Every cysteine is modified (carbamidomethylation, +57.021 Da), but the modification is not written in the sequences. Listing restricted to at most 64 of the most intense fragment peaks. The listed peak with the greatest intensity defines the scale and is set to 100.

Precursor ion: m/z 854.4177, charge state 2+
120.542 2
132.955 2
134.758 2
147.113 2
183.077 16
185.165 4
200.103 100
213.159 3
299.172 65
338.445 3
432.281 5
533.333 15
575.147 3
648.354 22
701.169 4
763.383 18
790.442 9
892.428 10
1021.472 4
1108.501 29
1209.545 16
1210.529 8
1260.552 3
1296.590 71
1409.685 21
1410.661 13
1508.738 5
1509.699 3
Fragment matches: y(1) +K (147.113) | y(4) +SVV (432.281) | y(5) +T (533.333) | y(6) +D (648.354) | y(7) +N(+0.98) (763.383) | y(8) +E (892.428) | y(9) +E (1021.472) | y(10) +S (1108.501) | y(11) +T (1209.545) | y(12) +S (1296.590) | y(13) +I (1409.685) | y(14) +V (1508.738) | b(2) +AQ (200.103) | b(3) +V (299.172) | b(2)-NH3 (183.077) | int(VI-CO) (185.165) | int(VI) (213.159)
Match: AQVISTSEEN(+0.98)DTSVVK
Certainty: 99%
Precursor mass error: -0.1 ppm | Cleavages seen: 12 of 15 | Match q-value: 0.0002 | From protein: A-kinase anchor protein 1, mitochondrial (LOC113506974, A0A7E5WYR7) | Species: Trichoplusia ni | Residues whose order the peaks leave open: A1-Q2, S13-V15

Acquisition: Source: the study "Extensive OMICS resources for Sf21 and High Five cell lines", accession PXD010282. Species in the dataset: Spodoptera frugiperda and Trichoplusia ni. Conditions of this sample: strain: High Five; material: cells; extract: tryptic peptides, high pH reversed-phase prefractionated; method: MaxQuant Andromeda peak list, HCD FTMS. Cleaved with trypsin. Note that fragments of known charge are reported as if singly charged.